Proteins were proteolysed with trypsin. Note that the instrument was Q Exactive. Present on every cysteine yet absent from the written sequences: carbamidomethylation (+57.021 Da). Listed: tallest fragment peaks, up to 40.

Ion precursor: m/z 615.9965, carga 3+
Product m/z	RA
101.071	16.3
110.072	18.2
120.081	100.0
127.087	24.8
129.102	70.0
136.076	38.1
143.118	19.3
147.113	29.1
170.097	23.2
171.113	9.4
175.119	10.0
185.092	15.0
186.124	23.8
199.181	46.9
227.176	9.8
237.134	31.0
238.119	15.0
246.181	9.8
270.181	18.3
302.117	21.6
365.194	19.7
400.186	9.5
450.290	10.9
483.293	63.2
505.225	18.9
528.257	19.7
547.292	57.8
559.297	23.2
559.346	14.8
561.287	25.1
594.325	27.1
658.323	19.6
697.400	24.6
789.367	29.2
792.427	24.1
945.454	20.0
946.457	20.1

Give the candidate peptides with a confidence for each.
{"VHQYFNVGLIQPGM[Oxidation]VK": "high"}

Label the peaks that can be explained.
y1	147.113
y2	246.181
y5	547.292
b2	237.134
b3	365.194
b4	528.257
b6	789.367
b8	945.454
y1-H2O	129.102
y5-CH4SO	483.293
y6-NH3	658.323
int. GL-CO	143.118
int. GL	171.113
int. LI-CO	199.181
int. LI	227.176
int. VGL	270.181
int. PGM[Oxidation]	302.117
immonium Q	101.071
immonium H	110.072
immonium F	120.081
immonium Y	136.076
b8 isotope	946.457